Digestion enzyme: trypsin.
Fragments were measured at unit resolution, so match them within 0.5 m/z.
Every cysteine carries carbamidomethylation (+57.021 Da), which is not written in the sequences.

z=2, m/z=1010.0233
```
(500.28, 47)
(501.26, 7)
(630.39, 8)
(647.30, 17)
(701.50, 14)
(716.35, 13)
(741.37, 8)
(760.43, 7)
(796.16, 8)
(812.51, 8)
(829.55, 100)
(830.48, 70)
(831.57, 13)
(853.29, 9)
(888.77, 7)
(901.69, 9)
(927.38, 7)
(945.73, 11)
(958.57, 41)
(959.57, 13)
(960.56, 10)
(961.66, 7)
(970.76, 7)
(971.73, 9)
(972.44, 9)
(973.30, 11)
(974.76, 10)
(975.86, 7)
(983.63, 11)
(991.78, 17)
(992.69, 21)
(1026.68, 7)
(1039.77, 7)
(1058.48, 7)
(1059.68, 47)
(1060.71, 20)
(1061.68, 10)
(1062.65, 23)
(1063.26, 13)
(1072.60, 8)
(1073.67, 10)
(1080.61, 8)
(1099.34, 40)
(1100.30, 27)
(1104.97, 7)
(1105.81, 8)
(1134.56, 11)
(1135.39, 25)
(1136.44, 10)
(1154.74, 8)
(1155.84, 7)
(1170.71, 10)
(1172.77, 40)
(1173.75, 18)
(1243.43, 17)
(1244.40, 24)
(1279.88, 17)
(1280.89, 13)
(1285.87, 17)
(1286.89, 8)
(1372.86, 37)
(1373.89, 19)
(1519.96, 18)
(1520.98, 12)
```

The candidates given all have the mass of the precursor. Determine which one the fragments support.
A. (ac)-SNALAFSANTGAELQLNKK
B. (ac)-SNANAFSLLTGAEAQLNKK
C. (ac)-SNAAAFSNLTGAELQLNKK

B, i.e. (ac)-SNANAFSLLTGAEAQLNKK. The b and y ions that match come to 10 for A, 19 for B and 5 for C.

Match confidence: 99%
Ion assignments:
| m/z | ion |
|---|---|
| 500.28 | b5 |
| 501.26 | b5 isotope |
| 630.39 | y5 or b6-NH3 |
| 647.30 | b6 |
| 701.50 | y6 |
| 716.35 | b7-H2O |
| 760.43 | y14++ |
| 796.16 | y15++ |
| 812.51 | y7-H2O |
| 829.55 | b8-H2O |
| 853.29 | y16++ |
| 888.77 | y17++ |
| 901.69 | y8 |
| 945.73 | y18++ |
| 958.57 | y9 |
| 959.57 | y9 isotope |
| 960.56 | b9 |
| 961.66 | b9 isotope |
| 1059.68 | y10 |
| 1060.71 | y10 isotope |
| 1154.74 | y11-H2O |
| 1155.84 | y11-H2O isotope |
| 1172.77 | y11 |
| 1173.75 | y11 isotope |
| 1285.87 | y12 |
| 1286.89 | y12 isotope |
| 1372.86 | y13 |
| 1373.89 | y13 isotope |
| 1519.96 | y14 |
| 1520.98 | y14 isotope |